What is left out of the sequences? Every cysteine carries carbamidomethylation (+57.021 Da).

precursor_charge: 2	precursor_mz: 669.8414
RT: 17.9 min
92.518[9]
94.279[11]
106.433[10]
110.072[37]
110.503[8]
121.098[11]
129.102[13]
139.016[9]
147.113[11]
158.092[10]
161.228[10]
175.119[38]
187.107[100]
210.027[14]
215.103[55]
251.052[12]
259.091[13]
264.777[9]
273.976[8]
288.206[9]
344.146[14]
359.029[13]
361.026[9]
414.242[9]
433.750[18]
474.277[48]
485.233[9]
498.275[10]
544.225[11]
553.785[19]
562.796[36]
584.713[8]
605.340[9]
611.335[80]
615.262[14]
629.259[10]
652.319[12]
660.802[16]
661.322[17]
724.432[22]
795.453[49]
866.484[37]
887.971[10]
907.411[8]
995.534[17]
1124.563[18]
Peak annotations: 175.119 y1, 474.277 y4, 611.335 y5, 724.432 y6, 795.453 y7, 866.484 y8, 433.750 y8++, 995.534 y9, 498.275 y9++, 1124.563 y10, 562.796 y10++, 215.103 b2, 344.146 b3, 544.225 b5, 615.262 b6, 158.092 y1-NH3, 553.785 y10-H2O++, 187.107 a2, 661.322 precursor-NH3++, 259.091 int. EE, 110.072 immonium H
Potential peptides: {"DVEEAALHGNKR": "99%"}
Molecular formula: C55H91N19O20 | Calculated monoisotopic mass: 1337.6688 Da | Precursor error: -0.4 ppm | Intensity explained: 72% | Cleavages seen: 8 of 11 | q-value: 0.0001 | Observed mass: 1337.668 Da

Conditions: Proteins co-extracted from frozen feces (Qiagen AllPrep, APP buffer precipitation); 1 µg run into one SDS gel band, in-gel reduction, alkylation and trypsin digestion; nanoLC-MS/MS with a 120 min gradient on a Q Exactive HF, data-dependent top-10. Experimental condition: organism: human gut metagenome; material: feces; clinical group: healthy; extract: protein fraction from sequential DNA/RNA/protein extraction, in-gel tryptic digest. Digestion was done with trypsin. MS instrument: Q Exactive HF.